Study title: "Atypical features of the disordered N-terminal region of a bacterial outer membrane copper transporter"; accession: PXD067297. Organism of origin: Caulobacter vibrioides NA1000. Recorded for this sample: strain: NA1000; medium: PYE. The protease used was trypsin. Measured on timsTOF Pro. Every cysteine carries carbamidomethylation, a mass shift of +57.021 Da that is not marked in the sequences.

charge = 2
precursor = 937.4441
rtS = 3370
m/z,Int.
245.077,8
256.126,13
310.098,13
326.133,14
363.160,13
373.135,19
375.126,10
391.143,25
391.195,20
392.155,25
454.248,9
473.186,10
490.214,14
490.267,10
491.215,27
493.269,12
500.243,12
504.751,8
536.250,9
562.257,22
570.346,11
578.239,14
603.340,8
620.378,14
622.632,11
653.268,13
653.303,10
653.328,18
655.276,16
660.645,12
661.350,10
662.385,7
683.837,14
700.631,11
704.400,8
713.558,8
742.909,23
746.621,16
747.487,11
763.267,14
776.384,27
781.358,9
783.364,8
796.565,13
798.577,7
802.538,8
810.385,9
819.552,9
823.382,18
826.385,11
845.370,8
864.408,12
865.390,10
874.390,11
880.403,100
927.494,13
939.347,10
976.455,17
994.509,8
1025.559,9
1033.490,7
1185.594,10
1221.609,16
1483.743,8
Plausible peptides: {"AFPTTDFTLGGLYVQDE": 0.90}
PTMs: none
Monoisotopic mass: 1872.8782 Da
Backbone bonds with an ion: 5 of 16
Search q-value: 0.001
Precursor neutral mass: 1872.874 Da
Termini: one end was not made by the enzyme
Residues the ladder does not order: A1-L9, G11-L12, Q15-E17
Explained peaks:
245.077 → y2-18
373.135 → y3-18
391.143 → y3
391.195 → int(YVQ)
473.186 → y4-17
490.214 → y4
500.243 → b5-18
653.268 → y5
823.382 → y7
880.403 → y8
976.455 → y9-17
1033.490 → b10-18
1221.609 → b12
1483.743 → b14